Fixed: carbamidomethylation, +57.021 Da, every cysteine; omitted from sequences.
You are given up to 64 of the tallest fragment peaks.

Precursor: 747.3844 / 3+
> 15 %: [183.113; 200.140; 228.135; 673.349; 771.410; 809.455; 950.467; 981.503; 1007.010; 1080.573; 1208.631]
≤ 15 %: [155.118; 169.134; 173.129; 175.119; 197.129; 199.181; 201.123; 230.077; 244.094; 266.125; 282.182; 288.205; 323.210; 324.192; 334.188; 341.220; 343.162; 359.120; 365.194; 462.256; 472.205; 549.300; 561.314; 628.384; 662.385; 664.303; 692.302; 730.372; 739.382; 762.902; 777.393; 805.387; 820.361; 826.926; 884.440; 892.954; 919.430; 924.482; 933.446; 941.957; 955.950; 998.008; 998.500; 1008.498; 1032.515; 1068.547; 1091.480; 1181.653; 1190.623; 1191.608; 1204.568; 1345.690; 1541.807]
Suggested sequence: NLLDNEPVHQVGN(deam)FISSSLR [high]
Modified residues: deamidation on N13; Monoisotopic mass: 2239.1233 Da; Mass error: +3.6 ppm; Share of listed intensity explained: 87%; Observed mass: 2239.131 Da; Order not shown by the fragments: N1-L2, N5-E6, P7-V8
Fragment matches:
ion	m/z
int PV-CO	169.134
int IS-CO	173.129
y(1)	175.119
int IS-H2O	183.113
int PV	197.129
a(2)	200.140
int IS	201.123
b(2)	228.135
int DN	230.077
int NE	244.094
int HQ	266.125
y(2)	288.205
b(3)-H2O	323.210
b(3)-NH3	324.192
int PVH	334.188
b(3)	341.220
int LDN	343.162
int DNE	359.120
int VHQ	365.194
int LDNE	472.205
y(5)	549.300
int PVHQV	561.314
y(6)	662.385
y(12)²⁺	673.349
y(14)-NH3²⁺	762.902
y(14)²⁺	771.410
y(7)	809.455
y(15)-H2O²⁺	826.926
y(16)-NH3²⁺	884.440
y(16)²⁺	892.954
y(8)	924.482
y(17)-NH3²⁺	941.957
y(17)²⁺	950.467
y(9)	981.503
y(18)-H2O²⁺	998.008
y(18)-NH3²⁺	998.500
y(18)²⁺	1007.010
b(9)	1032.515
y(10)	1080.573
y(11)-H2O	1190.623
y(11)-NH3	1191.608
y(11)	1208.631
y(12)	1345.690
y(14)	1541.807

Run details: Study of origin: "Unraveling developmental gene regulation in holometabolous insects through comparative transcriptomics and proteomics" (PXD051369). Material from Bombyx mori was analysed. Recorded for this sample: material: whole animal; time: pupa, day 3 post-pupation; stage: pupa. The digest was prepared with trypsin. Acquisition: HCD on Orbitrap Exploris 480.